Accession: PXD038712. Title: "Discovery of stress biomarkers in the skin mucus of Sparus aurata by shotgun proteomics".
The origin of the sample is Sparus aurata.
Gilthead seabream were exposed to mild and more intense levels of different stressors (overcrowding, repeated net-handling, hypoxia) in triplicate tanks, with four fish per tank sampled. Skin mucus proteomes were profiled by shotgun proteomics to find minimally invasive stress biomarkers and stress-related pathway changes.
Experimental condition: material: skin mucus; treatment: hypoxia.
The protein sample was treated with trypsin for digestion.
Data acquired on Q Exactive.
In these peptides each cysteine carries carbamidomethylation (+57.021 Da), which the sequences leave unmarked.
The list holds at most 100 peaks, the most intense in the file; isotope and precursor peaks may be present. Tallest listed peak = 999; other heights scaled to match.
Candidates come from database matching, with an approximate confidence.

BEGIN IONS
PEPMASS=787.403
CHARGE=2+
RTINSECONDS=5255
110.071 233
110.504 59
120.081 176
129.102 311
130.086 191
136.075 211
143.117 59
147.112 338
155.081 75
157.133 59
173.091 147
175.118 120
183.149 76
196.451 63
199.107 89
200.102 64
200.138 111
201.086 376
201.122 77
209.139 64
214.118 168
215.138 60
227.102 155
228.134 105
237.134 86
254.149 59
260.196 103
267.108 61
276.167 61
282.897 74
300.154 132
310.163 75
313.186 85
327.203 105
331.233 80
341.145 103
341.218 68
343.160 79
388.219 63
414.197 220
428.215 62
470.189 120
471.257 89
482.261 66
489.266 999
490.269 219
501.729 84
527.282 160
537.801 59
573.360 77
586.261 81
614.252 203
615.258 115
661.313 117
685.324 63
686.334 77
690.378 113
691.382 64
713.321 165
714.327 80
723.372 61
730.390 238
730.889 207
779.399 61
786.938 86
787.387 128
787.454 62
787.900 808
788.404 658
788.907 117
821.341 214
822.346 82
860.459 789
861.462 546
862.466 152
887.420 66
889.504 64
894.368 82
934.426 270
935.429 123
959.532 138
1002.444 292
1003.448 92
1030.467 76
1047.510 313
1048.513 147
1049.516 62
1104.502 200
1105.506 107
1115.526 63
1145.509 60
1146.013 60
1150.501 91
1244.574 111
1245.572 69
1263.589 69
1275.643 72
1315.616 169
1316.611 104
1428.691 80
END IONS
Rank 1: AEVNILLCGDPGTSK
ID confidence: 90%
Modifications: only the fixed ones | Source protein: DNA replication licensing factor MCM4 (MCM4, A0A671UPR7) | Organism: Sparus aurata | Residues whose order the peaks leave open: A1-E2, G9-D10, P11-S14
Fragment annotation: {"129.10": "y1-18", "130.09": "y1-17", "147.11": "y1", "173.09": "a2", "201.09": "b2", "300.15": "b3", "327.20": "internal-VNI", "341.22": "internal-NIL", "343.16": "internal-EVN", "414.20": "b4", "471.26": "y5-18", "489.27": "y5", "490.27": "y5+i", "527.28": "b5", "661.31": "y7", "821.34": "y8", "822.35": "y8+i", "934.43": "y9", "935.43": "y9+i", "1047.51": "y10", "1048.51": "y10+i", "1049.52": "y10+2i"}